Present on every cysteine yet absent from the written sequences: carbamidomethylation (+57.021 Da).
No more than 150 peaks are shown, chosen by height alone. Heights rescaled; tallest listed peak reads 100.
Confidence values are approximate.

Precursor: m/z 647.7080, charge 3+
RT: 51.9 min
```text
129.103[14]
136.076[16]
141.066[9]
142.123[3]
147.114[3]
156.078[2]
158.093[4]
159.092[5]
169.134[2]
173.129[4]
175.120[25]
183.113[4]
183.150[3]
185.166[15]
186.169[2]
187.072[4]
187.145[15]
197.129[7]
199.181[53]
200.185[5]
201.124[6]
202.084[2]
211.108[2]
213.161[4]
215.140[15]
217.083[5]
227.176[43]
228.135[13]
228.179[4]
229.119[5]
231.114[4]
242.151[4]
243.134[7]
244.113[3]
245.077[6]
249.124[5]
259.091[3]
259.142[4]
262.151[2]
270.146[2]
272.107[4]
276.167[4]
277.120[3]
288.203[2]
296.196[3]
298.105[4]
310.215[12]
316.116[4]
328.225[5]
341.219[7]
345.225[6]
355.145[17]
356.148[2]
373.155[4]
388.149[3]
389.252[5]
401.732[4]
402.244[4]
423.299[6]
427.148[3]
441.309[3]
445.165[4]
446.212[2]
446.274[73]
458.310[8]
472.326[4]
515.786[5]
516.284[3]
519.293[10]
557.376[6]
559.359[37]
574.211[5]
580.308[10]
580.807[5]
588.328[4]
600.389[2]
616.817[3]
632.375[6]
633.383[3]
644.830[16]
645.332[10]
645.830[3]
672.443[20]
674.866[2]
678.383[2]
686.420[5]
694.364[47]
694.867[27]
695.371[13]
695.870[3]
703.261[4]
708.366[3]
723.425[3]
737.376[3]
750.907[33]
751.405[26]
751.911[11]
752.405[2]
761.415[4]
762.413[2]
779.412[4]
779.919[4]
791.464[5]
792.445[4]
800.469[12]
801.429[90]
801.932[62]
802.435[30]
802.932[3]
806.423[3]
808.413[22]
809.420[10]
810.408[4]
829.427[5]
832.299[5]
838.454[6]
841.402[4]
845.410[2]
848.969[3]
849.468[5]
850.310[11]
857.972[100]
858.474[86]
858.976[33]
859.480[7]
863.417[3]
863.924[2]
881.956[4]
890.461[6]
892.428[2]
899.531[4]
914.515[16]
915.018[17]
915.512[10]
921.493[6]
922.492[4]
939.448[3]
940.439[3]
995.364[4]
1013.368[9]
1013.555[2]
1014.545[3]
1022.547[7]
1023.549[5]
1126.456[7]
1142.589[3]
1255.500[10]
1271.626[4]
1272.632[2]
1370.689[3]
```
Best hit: ILITIVEEVETLRQER
Estimated confidence: very high
Close rivals: none in contention
Modified residues: none
Chemical formula: C85H149N23O28
Monoisotopic mass: 1940.0942 Da
Intensity explained: 61%
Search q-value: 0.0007
From protein: Plectin (PLEC, Q15149)
Location: 3424-3439
Organism: Homo sapiens
Measured neutral mass: 1940.102 Da
What each peak is:
175.12: y1 +R
588.33: y4 +RQE
401.73: y6++ +TL
515.79: y8++ +VE
580.31: y9++ +E
644.83: y10++ +E
694.36: y11++ +V
750.91: y12++ +I
801.43: y13++ +T
857.97: y14++ +I
914.52: y15++ +L
227.18: b2 +IL
441.31: b4 +IT
158.09: y1-NH3
1142.59: y9-NH3
1271.63: y10-NH3
1370.69: y11-NH3
848.97: y14-H2O++
849.47: y14-NH3++
423.30: b4-H2O
199.18: a2
185.17: internal IV-CO
187.15: internal IT-CO
197.13: internal IT-H2O
201.12: internal VE-CO
211.11: internal VE-H2O
213.16: internal IV
215.14: internal IT
229.12: internal VE
259.09: internal EE
310.22: internal LIT-H2O
328.23: internal LIT
186.17: internal IV-CO M+1
200.19: a2 M+1
228.18: b2 M+1
516.28: y8++ M+1
580.81: y9++ M+1
645.33: y10++ M+1
645.83: y10++ M+2
694.87: y11++ M+1
695.37: y11++ M+2
695.87: y11++ M+3
751.41: y12++ M+1
751.91: y12++ M+2
801.93: y13++ M+1
802.44: y13++ M+2
802.93: y13++ M+3
858.47: y14++ M+1
858.98: y14++ M+2
859.48: y14++ M+3
915.02: y15++ M+1
915.51: y15++ M+2
1272.63: y10-NH3 M+1

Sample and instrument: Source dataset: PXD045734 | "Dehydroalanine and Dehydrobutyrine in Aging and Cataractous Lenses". Species: Homo sapiens. Conditions of this sample: material: lens fiber cells; extract: urea-insoluble fraction; lens region: outer nucleus. Proteins were proteolysed with trypsin. Which instrument and fragmentation? Q Exactive and HCD.